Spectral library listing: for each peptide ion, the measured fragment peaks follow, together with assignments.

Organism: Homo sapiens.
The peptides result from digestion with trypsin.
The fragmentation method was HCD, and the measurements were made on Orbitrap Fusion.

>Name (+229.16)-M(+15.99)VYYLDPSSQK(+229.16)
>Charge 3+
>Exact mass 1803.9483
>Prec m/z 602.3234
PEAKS
120.080 [251] / 136.076 [979] imm Y
157.097 [168] PS-28 internal / 159.092 [114]
175.119 [189] / 185.092 [171] PS internal
226.283 [236] / 230.170 [1000] cleaved tag
248.181 [163] / 376.275 [835] y1
377.207 [153] b1 / 388.227 [114] y5^2+
412.274 [117] b2-64 / 433.294 [222]
476.275 [345] b2 / 489.267 [160]
489.357 [114] / 504.339 [201] y2
544.263 [274] / 547.342 [264]
570.857 [185] / 574.341 [129] y3-17
575.338 [250] b3-64 / 591.367 [379] y3
615.348 [268] / 617.800 [163]
618.406 [107] / 634.372 [327]
639.336 [444] b3 / 650.867 [238]
653.322 [183] / 674.355 [162]
678.395 [416] y4 / 732.400 [201]
738.400 [244] b4-64 / 775.449 [335] y5
802.398 [269] b4 / 846.402 [403]
945.479 [275] / 966.518 [333]
How sure: 99%

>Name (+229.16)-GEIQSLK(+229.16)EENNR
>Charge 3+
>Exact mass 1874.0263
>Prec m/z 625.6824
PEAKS
133.061 [64] / 158.092 [101] y1-17
175.119 [346] y1 / 188.159 [71]
226.261 [135] / 230.170 [669] cleaved tag
248.180 [210] / 272.135 [78] y2-17
287.191 [67] b1 / 376.276 [124]
386.178 [66] y3-17 / 388.238 [70] a2
403.203 [123] y3 / 416.233 [242] b2
509.269 [73] / 529.317 [142] b3
532.243 [94] y4 / 566.314 [164] y7^2+
568.300 [69] / 593.343 [101]
596.295 [100] / 597.355 [1000]
601.831 [71] / 607.878 [78] b7^2+
620.010 [92] precursor-17^3+ / 651.857 [99]
657.374 [122] b4 / 665.856 [139]
666.371 [101] / 672.396 [85] b8^2+
730.402 [66] y10^2+ / 736.916 [98] b9^2+
744.417 [114] b5 / 823.439 [123]
850.952 [140] b11^2+ / 858.958 [132]
859.457 [503] / 1094.577 [67]
1560.786 [141] / 1566.798 [72]
How sure: 99%

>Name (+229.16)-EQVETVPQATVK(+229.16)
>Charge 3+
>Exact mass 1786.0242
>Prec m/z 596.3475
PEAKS
136.075 [356] / 148.059 [237]
173.056 [111] / 175.119 [150]
198.124 [222] PQ-28 internal / 213.087 [122]
226.118 [645] PQ internal / 226.275 [386]
230.169 [708] cleaved tag / 248.181 [131]
259.092 [135] / 297.154 [238] PQA internal
331.216 [109] a1 / 359.211 [321] b1
376.275 [1000] y1 / 428.263 [178] y6-17^2+
459.276 [193] a2 / 475.344 [469] y2
487.269 [501] b2 / 545.274 [559]
558.346 [154] a3 / 576.391 [648] y3
586.340 [444] b3 / 629.424 [124]
647.426 [853] y4 / 687.386 [105] a4
715.379 [770] b4 / 758.461 [194] y5-17
772.412 [221] / 773.402 [145]
774.398 [198] / 775.484 [141] y5
788.435 [189] a5 / 798.417 [593] b5-18
816.428 [876] b5 / 872.534 [409] y6
887.511 [123] / 897.489 [229] b6-18
915.494 [195] b6 / 916.511 [111]
How sure: 99%

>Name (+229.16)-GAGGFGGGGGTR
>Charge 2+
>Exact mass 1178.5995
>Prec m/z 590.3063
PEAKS
120.080 [73] imm F / 158.092 [263] y1-17
159.076 [84] GT internal / 175.119 [475] y1
188.159 [102] / 226.259 [186]
226.290 [67] / 230.170 [541] cleaved tag
259.140 [126] y2-17 / 259.196 [87] a1
262.150 [144] / 287.190 [183] b1
330.232 [117] a2 / 338.683 [122]
355.171 [68] / 358.229 [106] b2
367.193 [114] / 373.180 [90] y4-17
430.204 [62] y5-17 / 444.278 [63] a4
472.273 [207] b4 / 561.273 [92] y7
563.266 [271] / 617.289 [340]
619.339 [207] b5 / 676.358 [181] b6
733.379 [160] b7 / 790.397 [233] b8
822.386 [223] y10 / 847.427 [180] b9
893.418 [136] y11 / 904.441 [171] b10
950.445 [226] / 977.488 [113]
978.465 [69] / 1004.456 [125]
1005.458 [170] / 1021.486 [324]
1022.481 [1000] / 1025.490 [603]
How sure: 99%

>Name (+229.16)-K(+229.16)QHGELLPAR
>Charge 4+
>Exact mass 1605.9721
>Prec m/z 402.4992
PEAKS
120.080 [449] / 136.075 [182]
141.102 [91] PA-28 internal / 158.092 [112] y1-17
169.097 [115] PA internal / 172.107 [151] y3^2+
175.118 [690] y1 / 186.124 [83]
204.134 [86] / 226.271 [98]
229.127 [83] y2-17 / 230.170 [850] cleaved tag
243.654 [137] / 246.155 [119] y2
248.180 [549] / 275.521 [413]
284.853 [237] b3^3+ / 303.860 [228] b4^3+
326.181 [188] y3-17 / 337.542 [239]
343.208 [939] y3 / 344.248 [160]
346.874 [292] b5^3+ / 358.247 [417] b2^2+
376.275 [447] / 377.231 [90]
412.778 [191] / 426.776 [165] b3^2+
433.294 [79] / 447.313 [105]
455.286 [284] b4^2+ / 505.810 [482]
514.295 [177] / 519.308 [86]
519.807 [1000] b5^2+ / 524.822 [91]
525.335 [102] / 562.352 [201]
569.377 [125] y5 / 576.347 [184] b6^2+
How sure: 99%

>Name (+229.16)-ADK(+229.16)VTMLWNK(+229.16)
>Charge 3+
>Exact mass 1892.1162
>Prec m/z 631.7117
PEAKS
120.080 [376] / 159.091 [116] imm W
175.118 [152] / 188.159 [85]
226.275 [507] / 230.170 [1000] cleaved tag
248.180 [139] / 301.244 [103]
329.239 [130] / 376.273 [363] y1
387.249 [82] b3^2+ / 416.232 [186] b2
422.784 [177] / 473.304 [100]
478.297 [81] b5-18^2+ / 487.306 [178] b5^2+
490.314 [276] y2 / 531.300 [184]
538.830 [216] / 552.824 [305] b6^2+
556.364 [182] / 595.374 [82]
609.365 [303] b7^2+ / 676.398 [284] y3
733.431 [110] / 789.487 [132] y4
829.460 [91] / 868.014 [89]
868.501 [374] / 870.007 [313]
935.493 [112] / 1021.580 [130] y6
1063.613 [96] / 1104.628 [119] b6
1105.618 [164] / 1106.597 [131]
1107.615 [107] / 1109.586 [84]
1578.875 [108] / 1580.823 [94]
How sure: 99%